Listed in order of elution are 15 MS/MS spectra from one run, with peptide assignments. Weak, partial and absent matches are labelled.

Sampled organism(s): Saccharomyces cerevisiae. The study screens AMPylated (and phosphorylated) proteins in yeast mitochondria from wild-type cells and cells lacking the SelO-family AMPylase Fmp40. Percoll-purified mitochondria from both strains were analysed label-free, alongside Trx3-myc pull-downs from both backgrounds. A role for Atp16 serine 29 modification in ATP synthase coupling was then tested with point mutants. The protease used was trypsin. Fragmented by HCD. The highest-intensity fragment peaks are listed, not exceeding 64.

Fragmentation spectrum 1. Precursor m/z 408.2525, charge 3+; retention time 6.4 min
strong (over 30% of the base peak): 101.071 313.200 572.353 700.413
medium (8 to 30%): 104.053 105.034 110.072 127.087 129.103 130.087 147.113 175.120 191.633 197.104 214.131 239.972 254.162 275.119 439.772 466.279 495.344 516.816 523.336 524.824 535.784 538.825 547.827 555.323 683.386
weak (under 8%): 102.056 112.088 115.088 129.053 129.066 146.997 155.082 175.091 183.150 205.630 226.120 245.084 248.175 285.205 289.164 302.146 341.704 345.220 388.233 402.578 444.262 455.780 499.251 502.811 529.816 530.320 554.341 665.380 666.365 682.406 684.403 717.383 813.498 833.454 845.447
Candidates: {"GRVPLQARPTK": "99%"}
Theoretical neutral mass: 1221.7306 Da
Bond coverage: 7 of 10
Peak identities: y_1 (147.113) | y_5 (572.353) | y_6 (700.413) | y_7 (813.498) | y_8^2 (455.780) | b_2 (214.131) | b_3 (313.200) | b_4^2 (205.630) | b_5 (523.336) | b_8^2 (439.772) | b_10^2 (538.825) | y_1-18 (129.103) | y_1-17 (130.087) | y_5-18 (554.341) | y_5-17 (555.323) | y_6-18 (682.406) | y_6-17 (683.386) | y_6-18^2 (341.704) | b_2-17 (197.104) | b_10-18^2 (529.816) | a_3 (285.205) | a_5 (495.344) | precursor-17^3 (402.578) | RP internal (254.162) | imm. Q (101.071) | imm. R-17 (112.088) | b_10-18^2 M+1 (530.320)

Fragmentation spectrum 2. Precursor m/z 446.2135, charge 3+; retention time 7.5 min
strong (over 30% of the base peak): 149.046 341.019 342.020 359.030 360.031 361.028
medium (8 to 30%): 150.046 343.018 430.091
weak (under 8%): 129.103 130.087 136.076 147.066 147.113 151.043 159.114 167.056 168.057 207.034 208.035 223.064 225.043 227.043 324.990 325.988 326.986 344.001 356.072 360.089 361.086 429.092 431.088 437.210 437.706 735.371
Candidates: {"DNKPM(ox)PADAYAK": "60%"}
Peak identities: y_1 (147.113) | y_7 (735.371) | y_1-18 (129.103) | y_1-17 (130.087) | b_4-18 (437.210) | imm. Y (136.076)

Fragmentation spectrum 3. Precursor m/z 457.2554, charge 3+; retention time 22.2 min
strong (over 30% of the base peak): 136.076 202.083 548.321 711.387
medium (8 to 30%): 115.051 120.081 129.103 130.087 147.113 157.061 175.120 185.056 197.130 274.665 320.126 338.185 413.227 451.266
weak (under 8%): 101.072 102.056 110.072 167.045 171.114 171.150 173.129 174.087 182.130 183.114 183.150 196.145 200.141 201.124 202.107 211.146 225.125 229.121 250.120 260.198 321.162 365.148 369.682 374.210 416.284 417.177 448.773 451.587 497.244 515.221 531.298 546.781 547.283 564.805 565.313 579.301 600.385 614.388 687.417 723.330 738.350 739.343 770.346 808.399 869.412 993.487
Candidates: {"QLNERDPTGVLK": "90%"}
Theoretical neutral mass: 1368.7361 Da
Bond coverage: 5 of 11
Peak identities: y_1 (147.113) | y_2 (260.198) | y_4 (416.284) | y_6 (614.388) | y_10^2 (564.805) | y_1-18 (129.103) | y_1-17 (130.087) | b_2-17 (225.125) | b_3-18 (338.185) | b_6-18 (738.350) | b_6-17 (739.343) | b_6-18^2 (369.682) | b_9-18^2 (497.244) | b_10-18^2 (546.781) | a_1 (101.072) | imm. E (102.056) | b_10-18^2 M+1 (547.283)

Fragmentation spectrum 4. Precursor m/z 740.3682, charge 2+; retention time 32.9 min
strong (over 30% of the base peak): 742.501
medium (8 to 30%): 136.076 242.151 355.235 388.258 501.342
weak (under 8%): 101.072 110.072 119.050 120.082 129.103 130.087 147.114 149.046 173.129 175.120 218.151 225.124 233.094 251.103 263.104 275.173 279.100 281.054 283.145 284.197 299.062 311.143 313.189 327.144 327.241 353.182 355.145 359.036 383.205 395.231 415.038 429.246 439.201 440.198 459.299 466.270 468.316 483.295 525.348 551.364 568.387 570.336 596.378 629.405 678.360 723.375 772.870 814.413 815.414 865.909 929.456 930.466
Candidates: {"YFQLNPSNSPNAK": "90%"}
Theoretical neutral mass: 1478.7154 Da
Bond coverage: 6 of 12
Peak identities: y_1 (147.114) | y_2 (218.151) | y_4 (429.246) | y_8 (814.413) | b_2 (311.143) | b_3 (439.201) | y_1-18 (129.103) | y_1-17 (130.087) | a_2 (283.145) | imm. Q (101.072) | imm. F (120.082) | imm. Y (136.076)

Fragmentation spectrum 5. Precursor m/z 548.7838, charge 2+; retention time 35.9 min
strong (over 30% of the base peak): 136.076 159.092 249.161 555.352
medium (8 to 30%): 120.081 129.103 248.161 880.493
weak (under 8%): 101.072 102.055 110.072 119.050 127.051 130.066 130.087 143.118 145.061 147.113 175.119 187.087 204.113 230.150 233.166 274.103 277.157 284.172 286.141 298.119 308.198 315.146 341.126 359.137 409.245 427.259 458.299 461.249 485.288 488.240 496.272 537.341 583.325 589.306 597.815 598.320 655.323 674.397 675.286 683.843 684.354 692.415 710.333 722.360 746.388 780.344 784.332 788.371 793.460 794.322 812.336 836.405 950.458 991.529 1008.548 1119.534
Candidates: {"FLNNFANTR": "80%"}
Peak identities: y_1 (175.119) | y_4 (461.249) | y_6 (722.360) | y_7 (836.405) | a_2 (233.166) | imm. F (120.081)
Likely interfering peptide: YLGDWQSTHPPITK, charge 3, m/z 548.28; its peaks: y_1 (147.113) | y_2 (248.161) | b_2 (277.157) | y_4 (458.299) | y_5 (555.352) | y_7 (793.460) | y_8 (880.493) | y_9 (1008.548)

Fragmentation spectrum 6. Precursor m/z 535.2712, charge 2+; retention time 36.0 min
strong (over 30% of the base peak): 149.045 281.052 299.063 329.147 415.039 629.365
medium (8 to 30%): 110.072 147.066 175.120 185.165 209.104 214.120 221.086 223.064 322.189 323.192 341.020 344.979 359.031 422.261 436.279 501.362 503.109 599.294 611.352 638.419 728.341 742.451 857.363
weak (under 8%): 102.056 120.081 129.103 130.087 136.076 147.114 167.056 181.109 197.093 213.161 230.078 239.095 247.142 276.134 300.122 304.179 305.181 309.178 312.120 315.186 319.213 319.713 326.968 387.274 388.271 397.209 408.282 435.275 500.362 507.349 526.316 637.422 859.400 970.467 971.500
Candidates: {"VLEEYNFR": "90%"}
Theoretical neutral mass: 1068.5240 Da
Bond coverage: 6 of 7
Peak identities: y_1 (175.120) | y_2 (322.189) | y_4 (599.294) | y_5 (728.341) | y_7 (970.467) | b_2 (213.161) | y_2-18 (304.179) | a_2 (185.165) | imm. E (102.056) | imm. F (120.081) | imm. Y (136.076)

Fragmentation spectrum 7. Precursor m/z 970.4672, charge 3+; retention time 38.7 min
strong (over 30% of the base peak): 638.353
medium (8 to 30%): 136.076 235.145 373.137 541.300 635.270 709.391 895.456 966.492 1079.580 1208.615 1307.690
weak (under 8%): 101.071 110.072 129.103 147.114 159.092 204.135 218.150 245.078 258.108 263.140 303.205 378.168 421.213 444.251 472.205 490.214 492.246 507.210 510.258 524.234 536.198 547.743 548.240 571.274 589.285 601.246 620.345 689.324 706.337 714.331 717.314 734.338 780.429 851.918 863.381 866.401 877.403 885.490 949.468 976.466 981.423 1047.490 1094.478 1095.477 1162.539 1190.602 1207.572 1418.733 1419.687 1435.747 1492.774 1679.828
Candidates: {"TGHGHVNYNNIPSVM(ox)YSHPEVAWVGK": "90%"}
Theoretical neutral mass: 2908.3715 Da
Bond coverage: 10 of 25
Peak identities: y_1 (147.114) | y_2 (204.135) | y_3 (303.205) | y_8 (885.490) | y_12 (1419.687) | y_15^2 (851.918) | b_5 (490.214) | b_6 (589.285) | b_8 (866.401) | b_10 (1094.478) | b_10^2 (547.743) | b_11 (1207.572) | y_1-18 (129.103) | b_5-18 (472.205) | b_6-18 (571.274) | imm. H (110.072) | imm. Y (136.076) | imm. W (159.092) | b_10^2 M+1 (548.240) | b_10 M+1 (1095.477)

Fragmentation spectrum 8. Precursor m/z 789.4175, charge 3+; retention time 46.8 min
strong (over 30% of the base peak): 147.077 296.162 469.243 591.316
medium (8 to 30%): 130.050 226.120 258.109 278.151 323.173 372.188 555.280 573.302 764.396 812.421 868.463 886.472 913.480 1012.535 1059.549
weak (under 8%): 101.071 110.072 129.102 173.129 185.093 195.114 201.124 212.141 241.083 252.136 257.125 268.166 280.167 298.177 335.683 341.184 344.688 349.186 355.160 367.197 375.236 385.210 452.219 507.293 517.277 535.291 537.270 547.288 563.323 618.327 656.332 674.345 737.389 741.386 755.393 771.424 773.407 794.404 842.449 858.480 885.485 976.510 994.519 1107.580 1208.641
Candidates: {"VTPSLSSTPAAPPTPPTPPTPPQQ": "90%"}
Theoretical neutral mass: 2365.2165 Da
Bond coverage: 10 of 23
Peak identities: y_1 (147.077) | y_3 (372.188) | y_4 (469.243) | y_7 (764.396) | y_10 (1059.549) | b_2 (201.124) | b_3 (298.177) | b_4 (385.210) | b_8 (773.407) | b_11 (1012.535) | y_1-17 (130.050) | y_2-18 (257.125) | y_2-17 (258.109) | y_3-17 (355.160) | y_4-17 (452.219) | b_3-18 (280.167) | b_4-18 (367.197) | b_8-18 (755.393) | b_11-18 (994.519) | a_2 (173.129) | PS internal (185.093) | PP internal (195.114) | PQ internal (226.120) | PPT-18 internal (278.151) | PPT internal (296.162) | PPQ internal (323.173) | TPAA internal (341.184) | PAAPPT internal (535.291) | PPTPPT internal (591.316) | PPTPPQ internal (618.327) | imm. Q (101.071)

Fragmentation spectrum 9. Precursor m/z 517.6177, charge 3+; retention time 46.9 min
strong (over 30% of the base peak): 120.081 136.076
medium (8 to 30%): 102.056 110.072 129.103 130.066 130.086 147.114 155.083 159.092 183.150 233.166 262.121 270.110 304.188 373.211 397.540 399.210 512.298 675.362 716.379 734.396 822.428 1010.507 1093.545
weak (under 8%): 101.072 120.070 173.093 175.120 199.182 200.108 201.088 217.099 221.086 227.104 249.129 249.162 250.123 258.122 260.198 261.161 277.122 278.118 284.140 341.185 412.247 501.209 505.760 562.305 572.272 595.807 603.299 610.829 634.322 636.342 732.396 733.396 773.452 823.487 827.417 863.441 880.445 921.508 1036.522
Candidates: {"(pyro)-QKLPWAQLTEPEK": "90%"}
Theoretical neutral mass: 1549.8140 Da
Bond coverage: 5 of 12
Peak identities: y_1 (147.114) | y_3 (373.211) | y_5 (603.299) | y_6 (716.379) | b_5 (636.342) | y_1-18 (129.103) | y_1-17 (130.086) | y_2-17^2 (130.066) | y_7-17 (827.417) | imm. Q (101.072) | imm. E (102.056) | imm. W (159.092)

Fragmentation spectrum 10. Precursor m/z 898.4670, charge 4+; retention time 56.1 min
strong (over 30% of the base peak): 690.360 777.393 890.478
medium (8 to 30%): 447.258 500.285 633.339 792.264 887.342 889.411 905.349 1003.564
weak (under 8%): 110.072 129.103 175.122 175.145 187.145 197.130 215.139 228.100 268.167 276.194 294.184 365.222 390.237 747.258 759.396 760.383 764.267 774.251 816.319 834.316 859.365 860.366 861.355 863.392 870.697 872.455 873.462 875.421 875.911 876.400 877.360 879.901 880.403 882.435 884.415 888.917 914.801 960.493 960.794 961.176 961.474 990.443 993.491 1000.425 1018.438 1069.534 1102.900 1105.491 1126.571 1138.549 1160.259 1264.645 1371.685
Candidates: {"LTAVDLVHSQTGAEHLHIDRDDKNNVFSIAFK": "90%"}
Theoretical neutral mass: 3589.8277 Da
Bond coverage: 8 of 31
Peak identities: y_2 (294.184) | y_3 (365.222) | y_13^2 (777.393) | y_24^2 (1371.685) | y_24^3 (914.801) | y_26^3 (993.491) | y_28^3 (1069.534) | b_2 (215.139) | b_26^3 (960.493) | y_1-18 (129.103) | y_11-18 (1264.645) | y_11-17^2 (633.339) | y_12-18^2 (690.360) | b_2-18 (197.130) | b_3-18 (268.167) | a_2 (187.145) | VFSI internal (447.258) | imm. H (110.072)

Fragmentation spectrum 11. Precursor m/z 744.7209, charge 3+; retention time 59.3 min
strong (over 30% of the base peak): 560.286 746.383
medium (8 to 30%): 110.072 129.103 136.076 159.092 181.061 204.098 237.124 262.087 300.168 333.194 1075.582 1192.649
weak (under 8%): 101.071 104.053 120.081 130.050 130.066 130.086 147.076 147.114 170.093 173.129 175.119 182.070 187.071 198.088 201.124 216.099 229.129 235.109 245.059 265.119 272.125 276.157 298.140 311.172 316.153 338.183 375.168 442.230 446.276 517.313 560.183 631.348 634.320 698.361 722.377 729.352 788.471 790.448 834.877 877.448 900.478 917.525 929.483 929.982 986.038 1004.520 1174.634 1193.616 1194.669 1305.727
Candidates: {"NM(ox)LSQISHISTSEGTLALWK": "90%"}
Theoretical neutral mass: 2231.1256 Da
Bond coverage: 10 of 19
Peak identities: y_1 (147.114) | y_2 (333.194) | y_3 (446.276) | y_4 (517.313) | y_7 (788.471) | y_8 (917.525) | y_11 (1192.649) | y_12 (1305.727) | y_17^2 (929.483) | y_18^2 (986.038) | b_2 (262.087) | b_3 (375.168) | y_1-18 (129.103) | y_1-17 (130.086) | y_8-17 (900.478) | y_11-18 (1174.634) | y_16-17^2 (877.448) | b_2-64 (198.088) | b_2-17 (245.059) | b_3-64 (311.172) | ISH internal (338.183) | imm. Q (101.071) | imm. M (104.053) | imm. H (110.072) | imm. W (159.092) | y_17^2 M+1 (929.982)

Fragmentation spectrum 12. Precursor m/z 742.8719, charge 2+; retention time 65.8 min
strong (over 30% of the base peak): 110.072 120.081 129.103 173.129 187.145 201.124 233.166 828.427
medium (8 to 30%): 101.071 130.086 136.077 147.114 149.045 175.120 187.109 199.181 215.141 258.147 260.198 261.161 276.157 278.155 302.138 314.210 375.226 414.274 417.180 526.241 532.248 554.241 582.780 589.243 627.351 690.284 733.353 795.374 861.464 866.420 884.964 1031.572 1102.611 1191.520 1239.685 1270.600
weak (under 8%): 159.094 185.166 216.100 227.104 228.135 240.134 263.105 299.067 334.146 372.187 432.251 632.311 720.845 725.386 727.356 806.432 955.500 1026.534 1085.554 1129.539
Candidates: {"TLEDASQFADFIK": "90%"}
Theoretical neutral mass: 1483.7195 Da
Bond coverage: 5 of 12
Peak identities: y_1 (147.114) | y_2 (260.198) | y_8 (955.500) | y_9 (1026.534) | y_11 (1270.600) | b_2 (215.141) | y_1-18 (129.103) | y_1-17 (130.086) | a_2 (187.145) | imm. Q (101.071) | imm. F (120.081)

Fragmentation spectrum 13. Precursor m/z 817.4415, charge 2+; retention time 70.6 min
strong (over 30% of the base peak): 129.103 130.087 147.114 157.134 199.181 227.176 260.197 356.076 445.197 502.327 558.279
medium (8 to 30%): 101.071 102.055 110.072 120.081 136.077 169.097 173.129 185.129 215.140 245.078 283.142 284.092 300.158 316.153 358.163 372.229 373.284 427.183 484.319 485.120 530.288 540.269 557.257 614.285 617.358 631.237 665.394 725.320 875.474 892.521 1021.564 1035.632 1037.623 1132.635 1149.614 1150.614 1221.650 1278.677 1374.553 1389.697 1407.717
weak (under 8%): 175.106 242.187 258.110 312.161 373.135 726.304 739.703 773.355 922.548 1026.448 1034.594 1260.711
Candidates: {"LIEGAEENIYEILK": "99%"}
Theoretical neutral mass: 1632.8611 Da
Bond coverage: 11 of 13
Peak identities: y_1 (147.114) | y_2 (260.197) | y_3 (373.284) | y_4 (502.327) | y_5 (665.394) | y_7 (892.521) | y_8 (1021.564) | y_9 (1150.614) | y_10 (1221.650) | y_11 (1278.677) | y_12 (1407.717) | b_2 (227.176) | y_1-18 (129.103) | y_1-17 (130.087) | y_2-18 (242.187) | y_4-18 (484.319) | y_12-18 (1389.697) | a_2 (199.181) | EGA internal (258.110) | IEG internal (300.158) | imm. E (102.055) | imm. Y (136.077)

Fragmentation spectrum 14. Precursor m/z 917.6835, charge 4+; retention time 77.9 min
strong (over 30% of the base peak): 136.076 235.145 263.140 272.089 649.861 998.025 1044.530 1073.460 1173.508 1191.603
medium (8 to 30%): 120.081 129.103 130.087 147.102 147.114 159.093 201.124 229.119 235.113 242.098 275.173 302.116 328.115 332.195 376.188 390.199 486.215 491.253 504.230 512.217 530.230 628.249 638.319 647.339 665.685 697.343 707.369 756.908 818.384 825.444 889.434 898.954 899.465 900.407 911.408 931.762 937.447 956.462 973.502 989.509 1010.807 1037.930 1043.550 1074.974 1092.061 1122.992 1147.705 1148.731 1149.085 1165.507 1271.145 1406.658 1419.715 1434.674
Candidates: {"YVLDFYGGPDDENGMPTFHVDVRPALDSLDNAK": "99%"}
Theoretical neutral mass: 3666.6937 Da
Bond coverage: 17 of 32
Peak identities: y_1 (147.114) | y_3 (332.195) | y_6 (647.339) | y_10 (1043.550) | y_12^2 (649.861) | y_13^2 (707.369) | y_14^2 (756.908) | y_15^2 (825.444) | y_18^2 (998.025) | y_18^3 (665.685) | y_20^2 (1092.061) | y_21^2 (1149.085) | y_26^3 (937.447) | y_27^3 (956.462) | y_28^3 (1010.807) | b_2 (263.140) | b_4 (491.253) | b_5 (638.319) | b_25^3 (931.762) | y_1-18 (129.103) | y_1-17 (130.087) | y_2-17 (201.124) | y_18-17^2 (989.509) | a_2 (235.145) | LD internal (229.119) | PDD internal (328.115) | LDF internal (376.188) | imm. F (120.081) | imm. Y (136.076)

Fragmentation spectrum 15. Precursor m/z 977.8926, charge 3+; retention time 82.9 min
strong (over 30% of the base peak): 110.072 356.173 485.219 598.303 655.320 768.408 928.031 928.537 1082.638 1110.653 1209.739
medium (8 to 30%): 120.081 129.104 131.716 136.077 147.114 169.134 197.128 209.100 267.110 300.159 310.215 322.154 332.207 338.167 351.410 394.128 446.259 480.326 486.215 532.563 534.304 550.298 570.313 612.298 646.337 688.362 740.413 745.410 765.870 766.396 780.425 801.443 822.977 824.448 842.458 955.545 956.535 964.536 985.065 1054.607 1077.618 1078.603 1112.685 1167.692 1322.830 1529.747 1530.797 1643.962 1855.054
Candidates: {"AFHELGIPVIPNPSHIVPVLIGNADLAK": "99%"}
Theoretical neutral mass: 2930.6382 Da
Bond coverage: 15 of 27
Peak identities: y_1 (147.114) | y_4 (446.259) | y_7 (688.362) | y_8 (801.443) | y_11 (1110.653) | y_12 (1209.739) | y_13 (1322.830) | y_16 (1643.962) | y_18 (1855.054) | y_18^2 (928.031) | y_21^2 (1082.638) | y_23^2 (1167.692) | b_3 (356.173) | b_4 (485.219) | b_5 (598.303) | b_6 (655.320) | b_7 (768.408) | b_9 (964.536) | b_10 (1077.618) | y_1-18 (129.104) | b_3-18 (338.167) | a_7 (740.413) | PV-28 internal (169.134) | PV internal (197.128) | HE internal (267.110) | ELG internal (300.159) | IPV internal (310.215) | PSH internal (322.154) | PVLIG internal (480.326) | PSHIV internal (534.304) | PNPSHI internal (646.337) | imm. H (110.072) | imm. F (120.081) | y_18^2 M+1 (928.537)